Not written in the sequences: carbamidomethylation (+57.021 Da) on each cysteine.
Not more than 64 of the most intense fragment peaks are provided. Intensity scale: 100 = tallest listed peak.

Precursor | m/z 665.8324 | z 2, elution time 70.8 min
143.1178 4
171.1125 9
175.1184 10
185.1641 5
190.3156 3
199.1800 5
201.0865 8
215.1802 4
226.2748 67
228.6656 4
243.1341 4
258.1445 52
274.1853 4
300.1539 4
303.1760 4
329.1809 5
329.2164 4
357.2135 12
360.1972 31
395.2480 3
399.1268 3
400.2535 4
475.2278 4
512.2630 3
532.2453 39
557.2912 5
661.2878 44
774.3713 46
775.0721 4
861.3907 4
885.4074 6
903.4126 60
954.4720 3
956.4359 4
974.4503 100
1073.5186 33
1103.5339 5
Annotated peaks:
internal-GI-CO 143.1178
internal-GI 171.1125
y1 175.1184
internal-AE 201.0865
internal-EL 243.1341
b3 258.1445
internal-VAE 300.1539
y3 303.1760
a4 329.2164
b4 357.2135
y4 360.1972
y5 475.2278
y6 532.2453
b6 557.2912
y7 661.2878
y8 774.3713
y9-H2O 885.4074
y9 903.4126
y10-H2O 956.4359
y10 974.4503
y11 1073.5186
Best candidate: SGIVAELEGDGGAR [0.99]
Modifications: none; Formula: C54H91N17O22; Theoretical neutral mass: 1329.6525 Da; Mass error: -1.7 ppm; Residues whose order the peaks leave open: S1-I3, G12-A13

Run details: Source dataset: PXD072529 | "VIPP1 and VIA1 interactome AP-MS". Species listed for the study: Synechocystis sp. PCC 6803 and Chlamydomonas reinhardtii. Sample conditions: extract: co-immunoprecipitation eluate, in-gel trypsin digest. Proteolysis: trypsin. Ions fragmented via HCD.